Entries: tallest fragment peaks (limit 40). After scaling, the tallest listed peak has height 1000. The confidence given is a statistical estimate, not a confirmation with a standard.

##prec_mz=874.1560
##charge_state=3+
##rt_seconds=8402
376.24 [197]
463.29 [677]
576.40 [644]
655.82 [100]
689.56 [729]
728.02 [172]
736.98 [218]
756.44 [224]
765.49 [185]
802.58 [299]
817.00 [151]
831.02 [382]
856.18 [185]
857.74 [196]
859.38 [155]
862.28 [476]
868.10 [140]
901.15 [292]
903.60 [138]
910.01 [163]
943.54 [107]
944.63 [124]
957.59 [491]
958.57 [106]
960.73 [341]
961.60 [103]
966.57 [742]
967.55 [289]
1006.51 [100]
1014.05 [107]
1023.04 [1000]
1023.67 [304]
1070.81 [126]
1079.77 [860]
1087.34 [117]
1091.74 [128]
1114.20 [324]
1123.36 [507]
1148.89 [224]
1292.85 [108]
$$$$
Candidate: [TMT6plex]-FQLTHSLGGGTGSGMGTLLISK[TMT6plex] [low, 50%] / [TMT6plex]-FQLTHSLGGGTGSGMGTLLLSK[TMT6plex] [low, 50%]
Observed mass: 2619.446 Da
Matched peaks, assuming the first:
- 376.24: y(1)
- 463.29: y(2)
- 576.40: y(3)
- 655.82: b(11)-H2O++
- 689.56: y(4)
- 728.02: b(13)-H2O++
- 736.98: b(13)++
- 756.44: b(14)-H2O++
- 765.49: b(14)++
- 802.58: y(5)
- 831.02: b(15)++
- 859.38: b(16)++
- 901.15: b(17)-H2O++
- 903.60: y(6)
- 910.01: b(17)++
- 943.54: b(6)
- 957.59: b(18)-H2O++
- 960.73: y(7)
- 961.60: y(7) 13C
- 966.57: b(18)++
- 1014.05: b(19)-H2O++
- 1023.04: b(19)++
- 1070.81: b(20)-H2O++
- 1079.77: b(20)++
- 1091.74: y(8)
- 1123.36: b(21)++
- 1148.89: y(9)
- 1292.85: y(11)

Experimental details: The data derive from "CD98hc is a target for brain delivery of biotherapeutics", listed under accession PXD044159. This one is from Homo sapiens. The study engineers an Fc-based transport vehicle binding CD98hc (SLC3A2) to carry antibodies across the blood-brain barrier, and characterises its kinetics and biodistribution in knock-in mice and cynomolgus monkeys. These runs are TMT-multiplexed proteomics of isolated brain vessels (capillaries), likely used to profile membrane transporter targets such as CD98hc at the blood-brain barrier. The runs are two TMT sets, each split into 8 high-pH fractions. Enzyme used for proteolysis: trypsin. The mass spectrometer used was Orbitrap Fusion, with CID as the fragmentation method. Fragment m/z values are accurate only to about 0.5.